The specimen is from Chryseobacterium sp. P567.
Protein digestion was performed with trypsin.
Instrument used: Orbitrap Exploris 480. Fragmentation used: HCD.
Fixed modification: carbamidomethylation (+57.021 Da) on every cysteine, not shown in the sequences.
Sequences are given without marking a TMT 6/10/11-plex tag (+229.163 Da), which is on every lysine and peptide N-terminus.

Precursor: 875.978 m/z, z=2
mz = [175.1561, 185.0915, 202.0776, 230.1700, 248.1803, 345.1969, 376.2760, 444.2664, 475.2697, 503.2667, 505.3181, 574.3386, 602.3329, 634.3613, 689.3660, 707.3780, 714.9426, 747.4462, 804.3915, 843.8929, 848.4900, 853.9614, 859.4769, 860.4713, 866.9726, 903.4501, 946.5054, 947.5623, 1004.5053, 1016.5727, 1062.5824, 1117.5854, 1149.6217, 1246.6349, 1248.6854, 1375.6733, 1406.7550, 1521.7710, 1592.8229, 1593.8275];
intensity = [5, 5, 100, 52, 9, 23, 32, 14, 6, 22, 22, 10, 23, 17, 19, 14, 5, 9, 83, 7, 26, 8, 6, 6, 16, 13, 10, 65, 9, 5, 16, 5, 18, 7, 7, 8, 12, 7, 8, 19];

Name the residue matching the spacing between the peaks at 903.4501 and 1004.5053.
The spacing comes out at 101.0552. That corresponds to threonine (T), residue mass 101.0477.

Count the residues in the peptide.
It has 12 residues.

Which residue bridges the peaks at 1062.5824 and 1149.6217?
The gap comes to 87.0393. The residue that fits is serine (S), residue mass 87.0320.

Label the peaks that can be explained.
804.3915 is b6 | 947.5623 is y6 | 230.1700 is intact tag | 376.2760 is y1 | 848.4900 is y5 | 345.1969 is b1 | 602.3329 is b4 | 505.3181 is y2 | 503.2667 is b3 | 689.3660 is b5 | 1149.6217 is y8 | 634.3613 is y3 | 866.9726 is precursor-18^2+ | 1062.5824 is y7 | 903.4501 is b7 | 1406.7550 is y11 | 574.3386 is a4 | 1004.5053 is b8 | 747.4462 is y4 | 1375.6733 is b11 | 1246.6349 is b10 | 1248.6854 is y9 | 475.2697 is a3 | 1117.5854 is b9

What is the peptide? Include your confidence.
DGTVSN[Deamidated]VTIEEK
Match confidence: almost certain
Other contenders: none close

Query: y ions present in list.
y1, y2, y3, y4, y5, y6, y7, y8, y9 and y11.

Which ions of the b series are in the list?
b1, b3, b4, b5, b6, b7, b8, b9, b10 and b11.

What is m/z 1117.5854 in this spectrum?
For m/z 1117.5854, the assignment is b9: the first 9 residues (DGTVSNVTI), charge 1+.

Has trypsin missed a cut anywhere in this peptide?
None present.